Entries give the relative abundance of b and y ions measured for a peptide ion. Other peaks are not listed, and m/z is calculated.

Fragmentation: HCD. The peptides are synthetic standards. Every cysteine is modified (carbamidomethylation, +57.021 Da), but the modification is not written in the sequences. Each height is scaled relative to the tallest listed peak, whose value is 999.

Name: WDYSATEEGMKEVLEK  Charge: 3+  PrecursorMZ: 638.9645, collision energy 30
{147.113, 260} <y1>
{276.155, 180} <y2>
{302.114, 390} <b2>
{373.226, 10} <y6++>
{389.239, 130} <y3>
{438.747, 10} <y7++>
{465.177, 40} <b3>
{467.257, 70} <y8++>
{488.308, 90} <y4>
{531.779, 120} <y9++>
{596.300, 90} <y10++>
{617.350, 80} <y5>
{646.824, 370} <y11++>
{682.342, 549} <y12++>
{725.858, 999} <y13++>
{745.445, 100} <y6>
{807.390, 919} <y14++>
{864.903, 699} <y15++>
{876.486, 50} <y7>
{884.890, 40} <b15++>
{933.507, 240} <y8>
{1062.550, 190} <y9>
{1191.593, 100} <y10>
{1292.640, 100} <y11>
{1363.677, 20} <y12>
{1450.709, 20} <y13>

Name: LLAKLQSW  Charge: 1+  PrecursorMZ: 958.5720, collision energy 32
{205.097, 60} <y1>
{227.175, 380} <b2>
{292.129, 70} <y2>
{298.213, 230} <b3>
{420.188, 60} <y3>
{426.307, 350} <b4>
{533.272, 40} <y4>
{539.392, 999} <b5>
{661.367, 320} <y5>
{667.450, 480} <b6>
{732.404, 260} <y6>
{754.482, 240} <b7>
{845.488, 40} <y7>

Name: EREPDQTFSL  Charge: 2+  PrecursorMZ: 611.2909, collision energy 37
{132.102, 450} <y1>
{219.134, 909} <y2>
{286.151, 120} <b2>
{314.140, 30} <b5++>
{378.170, 50} <b6++>
{415.194, 200} <b3>
{428.693, 80} <b7++>
{627.273, 999} <b5>
{755.332, 539} <b6>
{856.380, 639} <b7>
{1003.448, 220} <b8>
{1090.480, 70} <b9>

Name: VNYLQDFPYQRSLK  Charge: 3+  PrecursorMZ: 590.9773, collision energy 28
{147.113, 70} <y1>
{214.119, 669} <b2>
{260.197, 20} <y2>
{347.229, 20} <y3>
{377.182, 190} <b3>
{446.256, 210} <y7++>
{490.266, 20} <b4>
{503.330, 30} <y4>
{519.790, 360} <y8++>
{577.304, 190} <y9++>
{631.389, 30} <y5>
{641.333, 699} <y10++>
{697.875, 589} <y11++>
{733.352, 10} <b6>
{779.407, 999} <y12++>
{794.452, 40} <y6>
{836.428, 539} <y13++>
{891.505, 240} <y7>
{1038.573, 100} <y8>
{1153.600, 60} <y9>
{1281.659, 30} <y10>

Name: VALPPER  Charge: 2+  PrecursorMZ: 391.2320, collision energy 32
{171.113, 430} <b2>
{175.119, 190} <y1>
{249.637, 430} <y4++>
{284.197, 20} <b3>
{304.162, 10} <y2>
{401.214, 400} <y3>
{498.267, 999} <y4>
{611.351, 250} <y5>
{682.388, 210} <y6>

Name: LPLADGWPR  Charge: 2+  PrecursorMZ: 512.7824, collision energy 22
{211.144, 160} <b2>
{272.172, 70} <y2>
{324.228, 70} <b3>
{395.265, 70} <b4>
{407.714, 70} <y7++>
{456.240, 999} <y8++>
{510.292, 70} <b5>
{515.273, 90} <y4>
{630.299, 140} <y5>
{701.337, 200} <y6>
{753.393, 779} <b7>
{814.421, 310} <y7>
{911.473, 80} <y8>

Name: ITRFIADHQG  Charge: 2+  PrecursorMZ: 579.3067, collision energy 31
{204.098, 280} <y2>
{215.139, 20} <b2>
{341.157, 180} <y3>
{371.240, 60} <b3>
{409.232, 30} <b7++>
{456.184, 40} <y4>
{472.241, 20} <y8++>
{477.761, 470} <b8++>
{518.309, 20} <b4>
{522.765, 40} <y9++>
{527.221, 70} <y5>
{541.791, 819} <b9++>
{631.393, 100} <b5>
{702.430, 90} <b6>
{787.373, 40} <y7>
{817.457, 999} <b7>
{943.474, 20} <y8>
{954.516, 609} <b8>

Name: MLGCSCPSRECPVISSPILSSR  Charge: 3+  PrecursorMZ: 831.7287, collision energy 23
{245.132, 230} <b2>
{262.151, 10} <y2>
{302.153, 80} <b3>
{336.706, 60} <y6++>
{349.183, 40} <y3>
{380.222, 20} <y7++>
{462.184, 90} <b4>
{462.267, 40} <y4>
{480.280, 20} <y9++>
{525.220, 30} <b9++>
{549.216, 30} <b5>
{575.351, 20} <y5>
{578.340, 360} <y11++>
{589.741, 40} <b10++>
{658.356, 70} <y12++>
{669.757, 450} <b11++>
{672.404, 529} <y6>
{709.247, 110} <b6>
{718.283, 130} <b12++>
{759.436, 260} <y7>
{767.817, 719} <b13++>
{800.927, 40} <y14++>
{824.359, 370} <b14++>
{844.443, 40} <y15++>
{846.468, 999} <y8>
{867.875, 130} <b15++>
{892.970, 639} <y16++>
{911.391, 50} <b16++>
{959.552, 659} <y9>
{972.985, 240} <y17++>
{1016.501, 450} <y18++>
{1049.432, 20} <b9>
{1058.620, 80} <y10>
{1096.516, 140} <y19++>
{1116.518, 40} <b20++>
{1125.027, 909} <y20++>
{1155.673, 320} <y11>
{1178.475, 70} <b10>
{1181.569, 70} <y21++>
{1315.704, 20} <y12>
{1338.506, 230} <b11>
{1534.627, 40} <b13>

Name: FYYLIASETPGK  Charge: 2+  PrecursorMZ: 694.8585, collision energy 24
{147.113, 20} <y1>
{204.134, 30} <y2>
{301.187, 470} <y3>
{311.139, 639} <b2>
{402.235, 150} <y4>
{474.202, 659} <b3>
{531.277, 70} <y5>
{539.793, 50} <y10++>
{587.286, 330} <b4>
{618.309, 390} <y6>
{689.346, 999} <y7>
{700.370, 110} <b5>
{771.408, 60} <b6>
{802.430, 769} <y8>
{858.440, 10} <b7>
{915.515, 420} <y9>
{1078.578, 589} <y10>
{1088.530, 30} <b9>
{1241.641, 40} <y11>

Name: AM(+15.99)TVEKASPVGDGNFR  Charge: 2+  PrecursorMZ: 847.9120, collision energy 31
{175.119, 93} <y1>
{219.080, 232} <b2>
{320.127, 232} <b3>
{322.187, 12} <y2>
{419.196, 105} <b4>
{466.231, 35} <b9++>
{493.252, 546} <y4>
{548.238, 81} <b5>
{574.296, 163} <y11++>
{608.279, 23} <y5>
{638.818, 128} <y12++>
{676.333, 23} <b6>
{688.352, 105} <y13++>
{738.876, 174} <y14++>
{747.371, 163} <b7>
{764.369, 23} <y7>
{812.393, 35} <y15++>
{834.403, 139} <b8>
{861.421, 848} <y8>
{948.453, 848} <y9>
{1019.490, 999} <y10>
{1147.585, 395} <y11>
{1202.572, 81} <b12>
{1276.628, 430} <y12>
{1375.696, 58} <y13>
{1476.744, 35} <y14>